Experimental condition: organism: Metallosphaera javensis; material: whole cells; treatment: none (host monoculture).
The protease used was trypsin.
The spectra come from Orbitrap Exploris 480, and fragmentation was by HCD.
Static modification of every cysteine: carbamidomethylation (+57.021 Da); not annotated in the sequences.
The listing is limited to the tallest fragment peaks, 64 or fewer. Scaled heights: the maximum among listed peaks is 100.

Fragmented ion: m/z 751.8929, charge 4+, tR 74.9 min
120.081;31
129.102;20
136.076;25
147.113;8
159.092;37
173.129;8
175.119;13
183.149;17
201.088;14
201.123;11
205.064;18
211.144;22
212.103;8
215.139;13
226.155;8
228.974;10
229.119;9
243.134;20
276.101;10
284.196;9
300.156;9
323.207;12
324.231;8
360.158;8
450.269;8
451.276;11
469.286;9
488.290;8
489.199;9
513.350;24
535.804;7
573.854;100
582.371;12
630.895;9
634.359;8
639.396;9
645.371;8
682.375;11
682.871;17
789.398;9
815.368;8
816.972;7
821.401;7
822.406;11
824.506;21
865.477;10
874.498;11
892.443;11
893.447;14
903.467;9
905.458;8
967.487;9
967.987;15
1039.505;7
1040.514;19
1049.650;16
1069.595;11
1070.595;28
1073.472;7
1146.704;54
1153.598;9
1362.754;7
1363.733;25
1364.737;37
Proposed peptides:
1. WYN(-17.03)GPTLEEALDMLEIPPKPVDKPLR (35%)
2. something unlisted (65%)
Precursor neutral mass: 3003.542 Da
Marked peaks:
136.076	Y immonium
159.092	W immonium
175.119	y1
300.156	internal-ALD
323.207	internal-PPK
360.158	internal-LDM
489.199	internal-DMLE
513.350	y4
573.854	y10++
634.359	internal-PPKPVD
815.368	b7
816.972	y14++
824.506	y7
865.477	y15-H2O++
874.498	y15++
1049.650	y9
1073.472	b9
1146.704	y10